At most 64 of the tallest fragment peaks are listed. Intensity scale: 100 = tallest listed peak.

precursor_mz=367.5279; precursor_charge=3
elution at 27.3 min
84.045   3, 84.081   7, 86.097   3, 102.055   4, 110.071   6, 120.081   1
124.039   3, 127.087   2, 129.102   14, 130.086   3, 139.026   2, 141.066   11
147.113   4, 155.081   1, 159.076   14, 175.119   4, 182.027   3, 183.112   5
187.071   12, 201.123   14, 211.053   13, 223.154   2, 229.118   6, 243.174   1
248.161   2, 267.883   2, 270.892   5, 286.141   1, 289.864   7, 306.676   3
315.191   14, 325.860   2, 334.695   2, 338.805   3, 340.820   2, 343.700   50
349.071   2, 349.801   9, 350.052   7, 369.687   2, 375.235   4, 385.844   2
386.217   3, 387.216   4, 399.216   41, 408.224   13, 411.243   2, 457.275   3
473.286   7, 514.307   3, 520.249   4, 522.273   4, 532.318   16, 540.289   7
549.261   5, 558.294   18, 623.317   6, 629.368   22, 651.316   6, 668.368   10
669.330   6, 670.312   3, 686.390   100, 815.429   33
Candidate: GEVEGPGRATK
Assignment confidence: 99%
Modifications: none | Bond coverage: 8 of 10 | Source protein: Periaxin (Prx, O55103) | Location: 894-904 | Precursor neutral mass: 1099.562 Da
Annotation:
E-H2O immonium: 84.045
K-NH3 immonium: 84.081
E immonium: 102.055
internal GP-CO: 127.087
y1-H2O: 129.102
y1-NH3: 130.086
y1: 147.113
internal GP: 155.081
a2: 159.076
b2: 187.071
internal EV-CO: 201.123
internal EV: 229.118
y2: 248.161
b3: 286.141
y6-NH3++: 306.676
y6++: 315.191
y7-H2O++: 334.695
y7++: 343.700
internal GRAT: 386.217
y8-H2O++: 399.216
y8++: 408.224
y5-H2O: 514.307
y10++: 522.273
y5: 532.318
y6: 629.368
y7: 686.390
y8: 815.429

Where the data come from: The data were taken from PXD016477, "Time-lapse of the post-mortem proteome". The sample comes from Mus musculus. This study follows the proteome of the mouse mandible (dentary) through post-mortem time to see which cellular pathways persist or change after death. Dentaries from adult male mice kept at 21 °C after death were collected at 1, 3, 6, 24, 96, 168 and 720 h post-mortem, with three or four dentaries per time point, and compared by label-free spectral counting. Recorded for this sample: strain: CBB6F1; material: mandible (dentary); genotype: wild type; treatment: post-mortem at 21 °C; time: 24 h post-mortem. The enzyme used for digestion was trypsin. Instrument of acquisition: Q Exactive.